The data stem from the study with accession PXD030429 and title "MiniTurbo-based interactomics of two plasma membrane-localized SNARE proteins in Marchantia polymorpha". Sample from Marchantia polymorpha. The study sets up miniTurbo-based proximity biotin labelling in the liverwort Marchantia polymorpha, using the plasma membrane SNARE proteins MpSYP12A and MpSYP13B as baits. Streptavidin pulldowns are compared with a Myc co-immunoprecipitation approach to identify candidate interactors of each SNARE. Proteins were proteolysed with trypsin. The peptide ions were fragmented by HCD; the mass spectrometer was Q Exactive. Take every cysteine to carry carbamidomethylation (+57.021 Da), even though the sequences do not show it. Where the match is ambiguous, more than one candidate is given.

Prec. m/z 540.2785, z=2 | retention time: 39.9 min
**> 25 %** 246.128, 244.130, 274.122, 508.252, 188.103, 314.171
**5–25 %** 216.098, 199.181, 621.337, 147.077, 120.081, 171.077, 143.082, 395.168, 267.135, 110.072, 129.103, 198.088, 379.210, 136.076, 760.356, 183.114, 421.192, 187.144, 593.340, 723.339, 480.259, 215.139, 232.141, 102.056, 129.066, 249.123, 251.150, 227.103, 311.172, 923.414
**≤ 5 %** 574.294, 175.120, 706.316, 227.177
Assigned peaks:
mz,ion
147.077,y1
244.130,y2
216.098,b2
723.339,b6
129.066,y1-H2O
227.103,y2-NH3
198.088,b2-H2O
311.172,b3-H2O
706.316,b6-NH3
188.103,a2
379.210,QHI internal
395.168,EQH internal
508.252,LEQH internal
102.056,imm. E
110.072,imm. H
Proposed sequence: NTLEQHIPQ
Assignment confidence: firm, 99%
Lower-ranked matches: nothing close
Modifications: none | Calculated monoisotopic mass: 1078.5407 Da | Precursor error: +1.6 ppm | Matched intensity: 41% | Cleavages seen: 4 of 8 | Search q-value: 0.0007 | Protein: Uncharacterized protein (Mp_4g05140, A0AAF6B6J3) | Protein positions: 1260-1268 | Organism: Marchantia polymorpha | Measured neutral mass: 1078.542 Da | Specificity: one end was not made by the enzyme | Residues whose order the peaks leave open: N1-T2, L3-H6